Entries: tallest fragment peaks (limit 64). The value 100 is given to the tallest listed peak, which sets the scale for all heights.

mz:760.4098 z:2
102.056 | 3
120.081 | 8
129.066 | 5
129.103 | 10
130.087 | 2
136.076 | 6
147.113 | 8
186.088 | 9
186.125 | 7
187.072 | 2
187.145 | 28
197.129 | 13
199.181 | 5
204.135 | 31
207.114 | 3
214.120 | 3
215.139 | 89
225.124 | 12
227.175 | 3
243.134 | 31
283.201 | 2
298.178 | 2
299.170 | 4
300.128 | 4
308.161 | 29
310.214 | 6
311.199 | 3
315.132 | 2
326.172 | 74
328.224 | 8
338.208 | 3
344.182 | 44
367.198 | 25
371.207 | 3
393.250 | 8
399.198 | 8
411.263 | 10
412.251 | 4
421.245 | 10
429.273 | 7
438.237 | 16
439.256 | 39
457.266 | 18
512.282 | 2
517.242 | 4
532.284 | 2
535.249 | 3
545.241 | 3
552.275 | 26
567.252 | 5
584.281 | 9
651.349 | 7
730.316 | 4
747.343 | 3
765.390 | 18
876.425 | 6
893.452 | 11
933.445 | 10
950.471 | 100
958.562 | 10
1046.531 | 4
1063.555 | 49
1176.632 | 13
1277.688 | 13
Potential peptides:
1) EITLLGQNVNAYGK | 99%
Modifications: none | Molecular formula: C67H110N18O22 | Calculated monoisotopic mass: 1518.8042 Da | Intensity explained: 81% | Backbone bonds with an ion: 12 of 13 | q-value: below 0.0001 | Organism: Bacillus subtilis | Precursor neutral mass: 1518.805 Da | Residues whose order the peaks leave open: E1-I2
Peaks accounted for: {"102.06": "a1", "129.10": "y1-18", "130.09": "y1-17", "136.08": "imm(Y)", "147.11": "y1", "186.09": "internal GQ", "186.13": "y2-18", "199.18": "internal LL-28", "204.14": "y2", "214.12": "internal NV", "215.14": "a2", "225.12": "b2-18", "227.18": "internal LL", "243.13": "b2", "299.17": "internal LGQ", "300.13": "internal GQN", "310.21": "internal ITL-18", "326.17": "b3-18", "328.22": "internal ITL", "344.18": "b3", "367.20": "y3", "399.20": "internal GQNV", "429.27": "a4", "438.24": "y4", "439.26": "b4-18", "457.27": "b4", "532.28": "y10^2", "535.25": "y5-17", "552.28": "y5", "651.35": "y6", "765.39": "y7", "876.43": "y8-17", "893.45": "y8", "933.45": "y9-17", "950.47": "y9", "1046.53": "y10-17", "1063.56": "y10", "1176.63": "y11", "1277.69": "y12"}

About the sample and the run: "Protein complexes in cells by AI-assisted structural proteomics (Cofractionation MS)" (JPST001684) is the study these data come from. The sample was prepared from Bacillus subtilis subsp. subtilis str. 168. The sample: strain: 168. Proteolysis was carried out with trypsin. Spectra from Q Exactive.